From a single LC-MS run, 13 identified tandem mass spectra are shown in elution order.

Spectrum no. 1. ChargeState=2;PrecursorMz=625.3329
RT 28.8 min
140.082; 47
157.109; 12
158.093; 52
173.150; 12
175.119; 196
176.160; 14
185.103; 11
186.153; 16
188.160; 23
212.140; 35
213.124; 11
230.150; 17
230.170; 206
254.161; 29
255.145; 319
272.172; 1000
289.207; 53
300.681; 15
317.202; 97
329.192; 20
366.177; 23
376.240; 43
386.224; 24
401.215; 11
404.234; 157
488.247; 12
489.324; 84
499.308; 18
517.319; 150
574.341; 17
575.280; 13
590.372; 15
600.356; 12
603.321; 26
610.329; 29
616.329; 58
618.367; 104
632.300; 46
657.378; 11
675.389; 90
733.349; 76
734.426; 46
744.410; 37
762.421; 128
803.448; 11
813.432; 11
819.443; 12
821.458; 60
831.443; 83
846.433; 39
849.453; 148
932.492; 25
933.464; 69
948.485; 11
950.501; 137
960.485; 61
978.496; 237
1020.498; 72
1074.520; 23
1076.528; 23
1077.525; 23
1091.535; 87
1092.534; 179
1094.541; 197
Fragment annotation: 175.119: y1 | 272.172: y2 | 401.215: y3 | 488.247: y4 | 575.280: y5 | 632.300: y6 | 733.349: y7 | 846.433: y8 | 933.464: y9 | 317.202: b1 | 404.234: b2 | 517.319: b3 | 618.367: b4 | 675.389: b5 | 762.421: b6 | 849.453: b7 | 978.496: b8 | 157.109: y1-H2O | 158.093: y1-NH3 | 254.161: y2-H2O | 255.145: y2-NH3 | 386.224: b2-H2O | 499.308: b3-H2O | 600.356: b4-H2O | 657.378: b5-H2O | 744.410: b6-H2O | 831.443: b7-H2O | 960.485: b8-H2O | 289.207: a1 | 376.240: a2 | 489.324: a3 | 590.372: a4 | 734.426: a6 | 821.458: a7 | 950.501: a8 | 616.329: precursor-H2O(2+) | 230.170: tag ion
Candidates, best first: {"[TMT6plex]-SSITGSSEPR": 0.99}
Share of listed intensity explained: 80% | Neutral mass: 1248.651 Da | Stretches of unproven order: none

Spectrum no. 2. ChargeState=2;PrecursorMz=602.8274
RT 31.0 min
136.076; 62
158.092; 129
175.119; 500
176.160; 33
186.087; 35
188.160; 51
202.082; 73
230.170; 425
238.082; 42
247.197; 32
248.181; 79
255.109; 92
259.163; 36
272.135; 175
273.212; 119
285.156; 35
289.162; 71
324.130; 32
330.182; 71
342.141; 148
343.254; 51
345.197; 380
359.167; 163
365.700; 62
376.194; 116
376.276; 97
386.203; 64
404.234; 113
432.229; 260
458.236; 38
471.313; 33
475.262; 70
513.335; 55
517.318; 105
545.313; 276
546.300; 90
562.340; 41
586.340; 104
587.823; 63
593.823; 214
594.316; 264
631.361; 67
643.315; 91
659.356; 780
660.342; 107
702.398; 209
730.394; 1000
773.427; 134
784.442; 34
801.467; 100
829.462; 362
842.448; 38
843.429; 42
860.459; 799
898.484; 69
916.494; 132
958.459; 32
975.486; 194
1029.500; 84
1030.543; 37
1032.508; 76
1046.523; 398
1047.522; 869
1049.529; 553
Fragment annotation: 175.119: y1 | 289.162: y2 | 376.194: y3 | 475.262: y4 | 546.300: y5 | 660.342: y6 | 773.427: y7 | 860.459: y8 | 345.197: b1 | 432.229: b2 | 545.313: b3 | 659.356: b4 | 730.394: b5 | 829.462: b6 | 916.494: b7 | 1030.543: b8 | 158.092: y1-NH3 | 272.135: y2-NH3 | 359.167: y3-NH3 | 458.236: y4-NH3 | 643.315: y6-NH3 | 842.448: y8-H2O | 843.429: y8-NH3 | 898.484: b7-H2O | 404.234: a2 | 517.318: a3 | 631.361: a4 | 702.398: a5 | 801.467: a6 | 593.823: precursor-H2O(2+) | 594.316: precursor-NH3(2+) | 186.087: int. NA | 202.082: int. SN | 285.156: int. NAV | 386.203: int. SLNA | 230.170: tag ion
Candidates, best first: {"[TMT6plex]-DSLNAVSNR": 0.99}
Share of listed intensity explained: 68% | Neutral mass: 1203.640 Da | Stretches of unproven order: none

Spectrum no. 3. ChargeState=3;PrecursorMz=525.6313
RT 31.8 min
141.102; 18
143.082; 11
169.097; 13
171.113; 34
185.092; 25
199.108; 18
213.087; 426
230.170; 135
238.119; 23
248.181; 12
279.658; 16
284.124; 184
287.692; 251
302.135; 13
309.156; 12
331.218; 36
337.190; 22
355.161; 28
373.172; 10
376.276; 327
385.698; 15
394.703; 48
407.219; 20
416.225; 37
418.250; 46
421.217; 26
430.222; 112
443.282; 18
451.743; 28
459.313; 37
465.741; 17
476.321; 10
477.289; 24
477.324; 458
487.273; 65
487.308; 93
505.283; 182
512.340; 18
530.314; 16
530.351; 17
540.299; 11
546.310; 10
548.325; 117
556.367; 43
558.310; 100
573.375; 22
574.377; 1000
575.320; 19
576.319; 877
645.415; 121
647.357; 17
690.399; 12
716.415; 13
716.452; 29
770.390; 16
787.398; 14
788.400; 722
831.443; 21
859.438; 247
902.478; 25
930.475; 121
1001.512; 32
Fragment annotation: 376.276: y1 | 477.324: y2 | 574.377: y3 | 287.692: y3(2+) | 645.415: y4 | 716.452: y5 | 331.218: b1 | 418.250: b2 | 505.283: b3 | 576.319: b4 | 788.400: b6 | 859.438: b7 | 930.475: b8 | 1001.512: b9 | 459.313: y2-H2O | 556.367: y3-H2O | 487.273: b3-H2O | 558.310: b4-H2O | 770.390: b6-H2O | 477.289: a3 | 548.325: a4 | 831.443: a7 | 902.478: a8 | 141.102: int. AP-CO | 143.082: int. AA | 169.097: int. AP | 171.113: int. PT-CO | 185.092: int. PD-CO | 199.108: int. PT | 213.087: int. PD | 284.124: int. APD | 355.161: int. APDA | 230.170: tag ion
Candidates, best first: {"[TMT6plex]-TSSAPDAAAPTK[TMT6plex]": 0.99}
Share of listed intensity explained: 89% | Neutral mass: 1573.872 Da | Stretches of unproven order: P5-D6

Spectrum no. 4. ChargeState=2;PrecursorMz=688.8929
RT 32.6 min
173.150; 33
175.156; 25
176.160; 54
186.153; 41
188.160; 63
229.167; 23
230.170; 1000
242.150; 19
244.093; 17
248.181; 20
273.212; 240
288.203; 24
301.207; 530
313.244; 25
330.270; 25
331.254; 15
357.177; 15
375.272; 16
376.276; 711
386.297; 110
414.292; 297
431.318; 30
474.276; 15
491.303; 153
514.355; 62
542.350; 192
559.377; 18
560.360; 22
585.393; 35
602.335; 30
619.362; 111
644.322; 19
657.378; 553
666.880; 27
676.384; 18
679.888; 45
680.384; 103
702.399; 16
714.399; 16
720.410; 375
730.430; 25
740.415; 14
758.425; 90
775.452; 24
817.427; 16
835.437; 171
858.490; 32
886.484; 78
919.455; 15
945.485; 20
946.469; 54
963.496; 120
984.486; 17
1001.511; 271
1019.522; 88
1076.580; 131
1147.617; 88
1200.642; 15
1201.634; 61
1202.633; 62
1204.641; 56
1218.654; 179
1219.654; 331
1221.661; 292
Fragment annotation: 376.276: y1 | 491.303: y2 | 619.362: y3 | 720.410: y4 | 835.437: y5 | 963.496: y6 | 1076.580: y7 | 301.207: b1 | 414.292: b2 | 542.350: b3 | 657.378: b4 | 758.425: b5 | 886.484: b6 | 1001.511: b7 | 474.276: y2-NH3 | 602.335: y3-NH3 | 702.399: y4-H2O | 817.427: y5-H2O | 945.485: y6-H2O | 946.469: y6-NH3 | 740.415: b5-H2O | 984.486: b7-NH3 | 273.212: a1 | 386.297: a2 | 514.355: a3 | 730.430: a5 | 858.490: a6 | 679.888: precursor-H2O(2+) | 680.384: precursor-NH3(2+) | 242.150: int. LQ | 244.093: int. QD | 357.177: int. LQD | 230.170: tag ion
Candidates, best first: {"[TMT6plex]-ALQDTQDK[TMT6plex]": 0.99}
Share of listed intensity explained: 76% | Neutral mass: 1375.771 Da | Stretches of unproven order: none

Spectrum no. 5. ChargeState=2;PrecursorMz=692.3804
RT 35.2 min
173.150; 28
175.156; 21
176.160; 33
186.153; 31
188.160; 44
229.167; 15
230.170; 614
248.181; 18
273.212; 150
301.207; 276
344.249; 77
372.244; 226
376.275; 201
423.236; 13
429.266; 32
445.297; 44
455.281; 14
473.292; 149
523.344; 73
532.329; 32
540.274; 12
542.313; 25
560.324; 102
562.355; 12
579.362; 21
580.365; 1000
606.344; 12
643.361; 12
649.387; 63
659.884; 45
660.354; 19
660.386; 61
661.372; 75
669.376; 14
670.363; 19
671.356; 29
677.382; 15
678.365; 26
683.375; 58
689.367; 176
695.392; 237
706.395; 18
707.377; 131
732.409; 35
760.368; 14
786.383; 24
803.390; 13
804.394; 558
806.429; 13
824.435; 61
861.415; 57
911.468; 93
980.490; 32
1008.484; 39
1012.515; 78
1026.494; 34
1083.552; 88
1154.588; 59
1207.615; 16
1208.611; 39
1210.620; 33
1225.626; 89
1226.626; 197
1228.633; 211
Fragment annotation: 376.275: y1 | 523.344: y2 | 580.365: y3 | 695.392: y4 | 824.435: y5 | 911.468: y6 | 1012.515: y7 | 1083.552: y8 | 301.207: b1 | 372.244: b2 | 473.292: b3 | 560.324: b4 | 689.367: b5 | 804.394: b6 | 861.415: b7 | 1008.484: b8 | 562.355: y3-H2O | 677.382: y4-H2O | 678.365: y4-NH3 | 806.429: y5-H2O | 455.281: b3-H2O | 542.313: b4-H2O | 671.356: b5-H2O | 786.383: b6-H2O | 273.212: a1 | 344.249: a2 | 445.297: a3 | 532.329: a4 | 661.372: a5 | 980.490: a8 | 683.375: precursor-H2O(2+) | 230.170: tag ion
Candidates, best first: {"[TMT6plex]-AATSEDGFK[TMT6plex]": 0.99}
Share of listed intensity explained: 77% | Neutral mass: 1382.746 Da | Stretches of unproven order: none

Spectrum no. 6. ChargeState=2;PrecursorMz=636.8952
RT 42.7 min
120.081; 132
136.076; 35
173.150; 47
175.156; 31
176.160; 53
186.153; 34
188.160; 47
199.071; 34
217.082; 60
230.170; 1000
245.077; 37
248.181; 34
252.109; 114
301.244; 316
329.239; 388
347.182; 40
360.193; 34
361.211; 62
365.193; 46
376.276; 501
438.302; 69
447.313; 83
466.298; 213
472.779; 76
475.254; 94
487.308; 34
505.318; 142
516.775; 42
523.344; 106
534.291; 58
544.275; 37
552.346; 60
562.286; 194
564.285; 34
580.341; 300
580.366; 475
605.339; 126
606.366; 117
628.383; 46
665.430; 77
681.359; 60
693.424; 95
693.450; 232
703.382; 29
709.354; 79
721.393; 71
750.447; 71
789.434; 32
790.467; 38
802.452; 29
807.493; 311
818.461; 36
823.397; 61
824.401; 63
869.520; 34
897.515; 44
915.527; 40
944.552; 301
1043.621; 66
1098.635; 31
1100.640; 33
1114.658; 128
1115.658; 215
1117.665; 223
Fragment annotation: 376.276: y1 | 523.344: y2 | 580.366: y3 | 693.450: y4 | 807.493: y5 | 944.552: y6 | 472.779: y6(2+) | 329.239: b1 | 466.298: b2 | 580.341: b3 | 693.424: b4 | 750.447: b5 | 897.515: b6 | 790.467: y5-NH3 | 301.244: a1 | 438.302: a2 | 552.346: a3 | 665.430: a4 | 869.520: a6 | 628.383: precursor-NH3(2+) | 252.109: int. HN | 365.193: int. HNI | 120.081: F immonium | 230.170: tag ion
Candidates, best first: {"[TMT6plex]-VHNIGFK[TMT6plex]": 0.99}
Share of listed intensity explained: 65% | Neutral mass: 1271.776 Da | Stretches of unproven order: none

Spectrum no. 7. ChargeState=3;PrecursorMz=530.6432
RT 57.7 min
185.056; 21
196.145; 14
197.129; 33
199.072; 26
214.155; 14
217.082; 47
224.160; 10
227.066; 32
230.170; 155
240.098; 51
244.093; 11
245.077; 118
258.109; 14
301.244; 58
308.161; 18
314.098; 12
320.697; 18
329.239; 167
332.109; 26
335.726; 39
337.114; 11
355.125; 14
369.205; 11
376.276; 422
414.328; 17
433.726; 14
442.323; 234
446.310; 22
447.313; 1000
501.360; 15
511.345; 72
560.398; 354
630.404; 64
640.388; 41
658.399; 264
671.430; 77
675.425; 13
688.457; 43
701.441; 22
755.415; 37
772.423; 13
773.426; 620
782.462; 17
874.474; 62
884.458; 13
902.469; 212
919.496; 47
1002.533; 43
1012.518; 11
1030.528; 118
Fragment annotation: 376.276: y1 | 447.313: y2 | 224.160: y2(2+) | 560.398: y3 | 688.457: y4 | 329.239: b1 | 442.323: b2 | 658.399: b4 | 773.426: b5 | 902.469: b6 | 1030.528: b7 | 671.430: y4-NH3 | 511.345: b3-H2O | 640.388: b4-H2O | 755.415: b5-H2O | 884.458: b6-H2O | 1012.518: b7-H2O | 301.244: a1 | 414.328: a2 | 501.360: a3 | 630.404: a4 | 874.474: a6 | 1002.533: a7 | 199.072: int. SE-H2O | 217.082: int. SE | 227.066: int. ED-H2O | 240.098: int. EQ-H2O | 245.077: int. ED | 258.109: int. EQ | 314.098: int. SED-H2O | 332.109: int. SED | 230.170: tag ion
Candidates, best first: {"[TMT6plex]-VLSEDEQLAK[TMT6plex]": 0.99}
Share of listed intensity explained: 93% | Neutral mass: 1588.908 Da | Stretches of unproven order: S3-E4

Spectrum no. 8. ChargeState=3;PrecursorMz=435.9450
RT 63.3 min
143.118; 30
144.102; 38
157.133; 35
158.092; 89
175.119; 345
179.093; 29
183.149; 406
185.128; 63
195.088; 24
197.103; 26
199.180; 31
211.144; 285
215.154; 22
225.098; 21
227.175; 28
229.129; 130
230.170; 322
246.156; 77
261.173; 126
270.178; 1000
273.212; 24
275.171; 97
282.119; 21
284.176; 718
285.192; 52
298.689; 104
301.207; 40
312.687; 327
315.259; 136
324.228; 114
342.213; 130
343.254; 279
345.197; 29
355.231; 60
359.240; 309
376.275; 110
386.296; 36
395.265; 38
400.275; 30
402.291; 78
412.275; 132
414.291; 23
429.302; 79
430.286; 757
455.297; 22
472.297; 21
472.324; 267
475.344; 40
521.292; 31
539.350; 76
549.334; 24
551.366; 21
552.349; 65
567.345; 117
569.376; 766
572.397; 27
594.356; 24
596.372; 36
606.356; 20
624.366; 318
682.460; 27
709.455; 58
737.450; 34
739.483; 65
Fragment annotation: 175.119: y1 | 246.156: y2 | 359.240: y3 | 472.324: y4 | 569.376: y5 | 285.192: y5(2+) | 682.460: y6 | 739.483: y7 | 343.254: b1 | 430.286: b2 | 567.345: b3 | 284.176: b3(2+) | 624.366: b4 | 312.687: b4(2+) | 737.450: b5 | 158.092: y1-NH3 | 229.129: y2-NH3 | 342.213: y3-NH3 | 455.297: y4-NH3 | 552.349: y5-NH3 | 412.275: b2-H2O | 549.334: b3-H2O | 275.171: b3-H2O(2+) | 606.356: b4-H2O | 315.259: a1 | 402.291: a2 | 539.350: a3 | 596.372: a4 | 709.455: a5 | 157.133: int. LA-CO | 183.149: int. LP-CO | 185.128: int. LA | 195.088: int. HG | 197.103: int. SH-CO | 199.180: int. IL-CO | 211.144: int. LP | 225.098: int. SH | 227.175: int. IL | 282.119: int. SHG | 324.228: int. LPI | 395.265: int. PILA | 230.170: tag ion
Candidates, best first: {"[TMT6plex]-ISHGLPILAR": 0.99}
Share of listed intensity explained: 78% | Neutral mass: 1304.813 Da | Stretches of unproven order: none

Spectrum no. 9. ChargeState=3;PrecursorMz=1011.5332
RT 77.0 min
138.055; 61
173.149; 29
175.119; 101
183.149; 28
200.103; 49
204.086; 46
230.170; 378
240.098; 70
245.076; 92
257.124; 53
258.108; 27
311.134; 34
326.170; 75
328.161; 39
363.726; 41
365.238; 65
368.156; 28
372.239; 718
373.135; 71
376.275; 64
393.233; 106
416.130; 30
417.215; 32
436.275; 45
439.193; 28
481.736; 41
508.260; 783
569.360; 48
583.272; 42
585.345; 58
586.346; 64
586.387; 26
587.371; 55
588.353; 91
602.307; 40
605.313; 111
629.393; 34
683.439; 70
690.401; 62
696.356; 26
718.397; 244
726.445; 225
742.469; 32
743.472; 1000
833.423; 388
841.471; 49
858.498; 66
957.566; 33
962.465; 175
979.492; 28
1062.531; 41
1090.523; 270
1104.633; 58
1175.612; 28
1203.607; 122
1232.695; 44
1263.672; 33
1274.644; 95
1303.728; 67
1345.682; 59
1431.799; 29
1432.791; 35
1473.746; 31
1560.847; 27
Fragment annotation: 175.119: y1 | 743.472: y4 | 372.239: y4(2+) | 858.498: y5 | 957.566: y6 | 1104.633: y7 | 1232.695: y8 | 1303.728: y9 | 1431.799: y10 | 393.233: b1 | 508.260: b2 | 605.313: b3 | 718.397: b4 | 833.423: b5 | 962.465: b6 | 1090.523: b7 | 1203.607: b8 | 1274.644: b9 | 1345.682: b10 | 1473.746: b11 | 629.393: y3-NH3 | 726.445: y4-NH3 | 363.726: y4-NH3(2+) | 841.471: y5-NH3 | 365.238: a1 | 690.401: a4 | 1062.531: a7 | 1175.612: a8 | 200.103: int. AQ | 240.098: int. EQ-H2O | 245.076: int. DE | 257.124: int. QQ | 258.108: int. EQ | 326.170: int. DPI | 328.161: int. AQQ | 373.135: int. DEQ | 569.360: int. PNK[TMT6plex] | 583.272: int. PIDEQ | 696.356: int. PIDEQL | 230.170: tag ion | 1432.791: y10+i
Candidates, best first: {"[TMT6plex]-YDPIDEQLAAQQQAQFVDPNK[TMT6plex]R": 0.99}
Share of listed intensity explained: 86% | Neutral mass: 3031.578 Da | Stretches of unproven order: P19-K21

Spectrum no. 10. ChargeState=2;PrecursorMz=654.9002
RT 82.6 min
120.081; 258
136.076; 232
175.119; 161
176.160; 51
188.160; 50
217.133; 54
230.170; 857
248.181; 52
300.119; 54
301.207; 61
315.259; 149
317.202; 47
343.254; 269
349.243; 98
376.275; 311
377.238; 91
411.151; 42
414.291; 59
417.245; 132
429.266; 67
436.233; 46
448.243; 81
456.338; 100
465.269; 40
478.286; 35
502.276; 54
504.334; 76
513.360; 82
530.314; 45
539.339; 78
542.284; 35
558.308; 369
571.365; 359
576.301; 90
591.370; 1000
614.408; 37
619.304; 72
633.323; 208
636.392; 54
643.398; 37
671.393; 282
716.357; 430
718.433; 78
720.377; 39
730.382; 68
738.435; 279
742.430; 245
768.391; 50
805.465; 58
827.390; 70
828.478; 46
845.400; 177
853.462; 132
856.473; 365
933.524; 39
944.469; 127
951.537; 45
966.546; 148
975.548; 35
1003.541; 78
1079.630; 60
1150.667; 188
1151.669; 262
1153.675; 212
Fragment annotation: 376.275: y1 | 504.334: y2 | 591.370: y3 | 738.435: y4 | 853.462: y5 | 966.546: y6 | 343.254: b1 | 456.338: b2 | 571.365: b3 | 718.433: b4 | 805.465: b5 | 933.524: b6 | 315.259: a1 | 120.081: F immonium | 230.170: tag ion
Candidates, best first: {"[TMT6plex]-LLDFSQK[TMT6plex]": 0.99}
Share of listed intensity explained: 43% | Neutral mass: 1307.786 Da | Stretches of unproven order: none

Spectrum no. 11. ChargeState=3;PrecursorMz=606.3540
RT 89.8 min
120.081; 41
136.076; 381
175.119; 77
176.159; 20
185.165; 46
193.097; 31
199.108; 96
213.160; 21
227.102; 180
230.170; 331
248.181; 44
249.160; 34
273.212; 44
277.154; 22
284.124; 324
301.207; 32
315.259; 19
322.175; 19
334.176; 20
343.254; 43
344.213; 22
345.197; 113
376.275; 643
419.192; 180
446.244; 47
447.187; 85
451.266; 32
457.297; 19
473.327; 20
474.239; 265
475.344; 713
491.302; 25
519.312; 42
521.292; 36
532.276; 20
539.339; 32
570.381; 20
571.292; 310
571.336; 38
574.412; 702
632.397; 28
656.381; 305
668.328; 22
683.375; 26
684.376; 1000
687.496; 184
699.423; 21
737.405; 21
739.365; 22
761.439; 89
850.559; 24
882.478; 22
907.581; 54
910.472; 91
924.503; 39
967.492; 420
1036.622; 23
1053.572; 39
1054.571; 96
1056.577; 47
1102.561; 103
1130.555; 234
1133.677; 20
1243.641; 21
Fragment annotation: 376.275: y1 | 475.344: y2 | 574.412: y3 | 687.496: y4 | 850.559: y5 | 907.581: y6 | 1036.622: y7 | 1133.677: y8 | 345.197: b1 | 474.239: b2 | 571.292: b3 | 684.376: b4 | 910.472: b6 | 967.492: b7 | 1130.555: b8 | 1243.641: b9 | 446.244: a2 | 656.381: a4 | 882.478: a6 | 1102.561: a8 | 185.165: int. IV-CO | 199.108: int. EP-CO | 213.160: int. IV | 227.102: int. EP | 249.160: int. YI-CO | 277.154: int. YI | 284.124: int. PEG | 334.176: int. GYI | 447.187: int. PEGY | 136.076: Y immonium | 230.170: tag ion
Candidates, best first: {"[TMT6plex]-DEPIPEGYIVVK[TMT6plex]": 0.99}
Share of listed intensity explained: 84% | Neutral mass: 1816.040 Da | Stretches of unproven order: none

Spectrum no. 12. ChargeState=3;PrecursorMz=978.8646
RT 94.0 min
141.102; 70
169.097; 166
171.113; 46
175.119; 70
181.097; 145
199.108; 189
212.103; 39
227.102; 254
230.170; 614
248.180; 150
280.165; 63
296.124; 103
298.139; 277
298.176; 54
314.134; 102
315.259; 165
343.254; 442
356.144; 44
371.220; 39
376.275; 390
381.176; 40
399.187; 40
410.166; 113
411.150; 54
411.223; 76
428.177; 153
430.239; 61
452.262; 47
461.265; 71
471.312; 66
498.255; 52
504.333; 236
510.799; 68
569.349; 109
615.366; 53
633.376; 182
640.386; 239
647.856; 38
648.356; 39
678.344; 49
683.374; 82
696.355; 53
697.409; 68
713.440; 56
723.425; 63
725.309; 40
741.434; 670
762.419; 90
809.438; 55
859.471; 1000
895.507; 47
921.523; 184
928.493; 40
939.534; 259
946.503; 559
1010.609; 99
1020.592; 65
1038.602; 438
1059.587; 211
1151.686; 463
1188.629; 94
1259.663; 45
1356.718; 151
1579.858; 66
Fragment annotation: 376.275: y1 | 504.333: y2 | 633.376: y3 | 762.419: y4 | 859.471: y5 | 430.239: y5(2+) | 946.503: y6 | 1059.587: y7 | 1188.629: y8 | 1259.663: y9 | 1356.718: y10 | 343.254: b1 | 569.349: b3 | 640.386: b4 | 741.434: b5 | 939.534: b7 | 1038.602: b8 | 1151.686: b9 | 615.366: y3-H2O | 928.493: y6-H2O | 723.425: b5-H2O | 921.523: b7-H2O | 1020.592: b8-H2O | 315.259: a1 | 713.440: a5 | 1010.609: a8 | 141.102: int. PA-CO | 169.097: int. PA | 171.113: int. TP-CO | 181.097: int. TP-H2O | 199.108: int. TP | 212.103: int. NP | 227.102: int. PE | 280.165: int. PTV-H2O | 296.124: int. PES-H2O | 298.139: int. PEA | 298.176: int. PTV | 314.134: int. PES | 356.144: int. PEE | 399.187: int. PEAT | 411.223: int. PAEL | 428.177: int. PESN | 498.255: int. PAELS | 230.170: tag ion
Candidates, best first: {"[TMT6plex]-IPEATPTVLPESNPAELSPEEQK[TMT6plex]": 0.99}
Share of listed intensity explained: 88% | Neutral mass: 2933.572 Da | Stretches of unproven order: P2-E3, P6-T7, P10-N13

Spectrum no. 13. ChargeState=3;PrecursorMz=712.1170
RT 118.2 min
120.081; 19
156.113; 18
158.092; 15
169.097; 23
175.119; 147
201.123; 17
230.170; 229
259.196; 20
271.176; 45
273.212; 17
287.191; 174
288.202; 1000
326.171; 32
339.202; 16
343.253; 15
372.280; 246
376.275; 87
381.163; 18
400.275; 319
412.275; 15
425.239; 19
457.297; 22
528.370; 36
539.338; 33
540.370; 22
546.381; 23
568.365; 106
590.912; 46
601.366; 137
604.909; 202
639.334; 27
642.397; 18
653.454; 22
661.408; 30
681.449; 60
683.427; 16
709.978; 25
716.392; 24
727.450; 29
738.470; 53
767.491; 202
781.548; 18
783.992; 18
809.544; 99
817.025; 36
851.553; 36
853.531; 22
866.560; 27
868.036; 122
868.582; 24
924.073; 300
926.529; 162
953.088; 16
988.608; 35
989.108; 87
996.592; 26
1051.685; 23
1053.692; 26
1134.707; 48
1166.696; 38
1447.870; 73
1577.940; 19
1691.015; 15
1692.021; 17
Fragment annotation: 175.119: y1 | 288.202: y2 | 601.366: y5 | 716.392: y6 | 926.529: y8 | 642.397: y9(2+) | 727.450: y11(2+) | 783.992: y12(2+) | 868.036: y14(2+) | 287.191: b1 | 400.275: b2 | 568.365: b4 | 681.449: b5 | 738.470: b6 | 851.553: b7 | 604.909: b8(2+) | 709.978: b10(2+) | 767.491: b11(2+) | 817.025: b12(2+) | 866.560: b13(2+) | 924.073: b14(2+) | 158.092: y1-NH3 | 271.176: y2-NH3 | 259.196: a1 | 372.280: a2 | 540.370: a4 | 653.454: a5 | 169.097: int. PA | 326.171: int. PID | 339.202: int. PAIG | 425.239: int. PIDV | 528.370: int. GLK[TMT6plex] | 639.334: int. PIDVVD | 683.427: int. K[TMT6plex]PID | 809.544: int. PAIGLK[TMT6plex] | 230.170: tag ion
Candidates, best first: {"[TMT6plex]-GIPAIGLK[TMT6plex]PIDVVDIR": 0.99}
Share of listed intensity explained: 83% | Neutral mass: 2133.329 Da | Stretches of unproven order: P3-A4, P9-I10

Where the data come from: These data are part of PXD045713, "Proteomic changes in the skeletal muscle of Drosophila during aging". Material from Drosophila melanogaster was analysed. Sample details: run type: fraction series; strain: w1118; material: thorax (skeletal muscle), male; mixed conditions: age 1 week and 8 weeks; fraction: 9. The sample was digested using trypsin. How were the spectra acquired? On Orbitrap Fusion, using HCD.